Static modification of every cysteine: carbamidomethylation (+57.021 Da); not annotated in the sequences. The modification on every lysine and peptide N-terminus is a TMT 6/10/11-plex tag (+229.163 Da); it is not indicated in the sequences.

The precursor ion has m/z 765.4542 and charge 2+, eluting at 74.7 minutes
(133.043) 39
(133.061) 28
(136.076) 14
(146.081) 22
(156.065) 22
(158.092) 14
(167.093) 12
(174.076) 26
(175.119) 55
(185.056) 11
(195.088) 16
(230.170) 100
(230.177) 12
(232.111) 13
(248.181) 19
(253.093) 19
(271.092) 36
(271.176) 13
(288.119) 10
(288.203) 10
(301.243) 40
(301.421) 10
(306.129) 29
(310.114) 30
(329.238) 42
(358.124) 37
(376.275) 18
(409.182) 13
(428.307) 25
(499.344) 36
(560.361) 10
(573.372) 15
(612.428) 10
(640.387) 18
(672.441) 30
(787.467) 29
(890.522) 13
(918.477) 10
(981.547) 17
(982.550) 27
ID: VVAIYDYTK
Probability correct: 0.99
Other possibilities: none in contention
Calculated monoisotopic mass: 1528.8907 Da | Precursor mass error: +2.1 ppm | Bonds covered: 6 of 8 | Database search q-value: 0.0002 | Order taken from the database: Y5-D6, Y7-T8
Ion assignments: 136.076 imm. Y, 230.170 whole tag, 301.243 a1, 329.238 b1, 376.275 y1, 428.307 b2, 499.344 b3, 612.428 b4, 640.387 y3, 890.522 b6, 918.477 y5

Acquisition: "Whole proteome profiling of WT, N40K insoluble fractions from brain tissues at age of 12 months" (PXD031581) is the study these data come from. The sample was taken from Mus musculus. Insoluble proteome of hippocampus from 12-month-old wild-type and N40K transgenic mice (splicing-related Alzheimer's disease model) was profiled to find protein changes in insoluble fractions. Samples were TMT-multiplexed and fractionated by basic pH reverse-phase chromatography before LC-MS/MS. Sample conditions: run type: fraction series; material: hippocampus; time: 12 months of age; extract: RIPA-insoluble fraction (8 M urea, 2% SDS); tmt mix: wild type and N40K transgenic; fraction: 25. Protease used: trypsin. Measured on Q Exactive HF (HCD).